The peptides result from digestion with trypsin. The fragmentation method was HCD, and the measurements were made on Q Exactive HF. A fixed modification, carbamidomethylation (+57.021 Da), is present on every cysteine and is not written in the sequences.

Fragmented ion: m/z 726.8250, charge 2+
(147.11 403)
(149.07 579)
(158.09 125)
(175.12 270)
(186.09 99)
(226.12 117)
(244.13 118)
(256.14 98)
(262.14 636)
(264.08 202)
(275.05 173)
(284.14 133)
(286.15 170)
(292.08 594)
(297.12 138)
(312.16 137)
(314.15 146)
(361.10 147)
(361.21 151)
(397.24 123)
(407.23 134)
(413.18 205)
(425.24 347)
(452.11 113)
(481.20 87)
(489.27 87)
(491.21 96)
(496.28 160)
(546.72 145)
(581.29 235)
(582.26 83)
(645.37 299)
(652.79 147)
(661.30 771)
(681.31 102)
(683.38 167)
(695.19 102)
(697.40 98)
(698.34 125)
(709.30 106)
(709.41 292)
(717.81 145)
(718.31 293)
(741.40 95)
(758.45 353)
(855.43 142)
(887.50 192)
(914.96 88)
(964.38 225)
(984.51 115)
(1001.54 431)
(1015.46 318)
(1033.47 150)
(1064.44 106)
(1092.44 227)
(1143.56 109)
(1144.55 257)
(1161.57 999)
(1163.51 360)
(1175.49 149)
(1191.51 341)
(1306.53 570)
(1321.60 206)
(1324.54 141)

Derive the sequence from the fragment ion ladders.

Neutral precursor mass: 1451.635 Da, from m/z 726.8250 at charge 2+.

y fragments, read from the C-terminus, starting with one water and one proton (19.018):
y1 147.11: +128.09 = K
y2 262.14: +115.03 = D
y3 361.21: +99.07 = V
y4 489.27: +128.06 = Q
y5 645.37: +156.10 = R
y6 758.45: +113.08 = L/I
y7 887.50: +129.05 = E
y8 1001.54: +114.04 = N
y9 1161.57: +160.03 = C(+57.02)
y10 1321.60: +160.03 = C(+57.02)
What remains between the final y ion and the whole peptide (MH+)? 131.04 = M

From the N-terminus, the b series, with one proton (1.007) as its origin:
b2 292.08: +291.07 = a gap that could be C(+57.02) + M
b3 452.11: +160.03 = C(+57.02)
b5 695.19: +243.08 = a gap that could be D + Q, or E + N
b7 964.38: +269.19 = a gap that could be L/I + R
b8 1092.44: +128.06 = Q
b9 1191.51: +99.07 = V
b10 1306.53: +115.02 = D
Mass difference, last b ion to MH+ minus H2O: 128.10 = K

The match is the peptide MCCNELRQVDK. Its calculated mass is 1451.632 Da. The steps do not tell L from I, so the letters chosen there are not shown by the ladders.

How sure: 0.99
Peak annotations:
- y1+, 147.11
- y2-H2O+, 244.13
- y2+, 262.14
- a2+, 264.08
- b2+, 292.08
- y3+, 361.21
- b3+, 452.11
- y4+, 489.27
- b8++, 546.72
- y9++, 581.29
- y5+, 645.37
- y10-NH3++, 652.79
- y10++, 661.30
- b5+, 695.19
- precursor-H2O++, 717.81
- precursor-NH3++, 718.31
- y6+, 758.45
- y7+, 887.50
- b7+, 964.38
- y8-NH3+, 984.51
- y8+, 1001.54
- a8+, 1064.44
- b8+, 1092.44
- y9-H2O+, 1143.56
- y9-NH3+, 1144.55
- y9+, 1161.57
- a9+, 1163.51
- b9+, 1191.51
- b10+, 1306.53
- y10+, 1321.60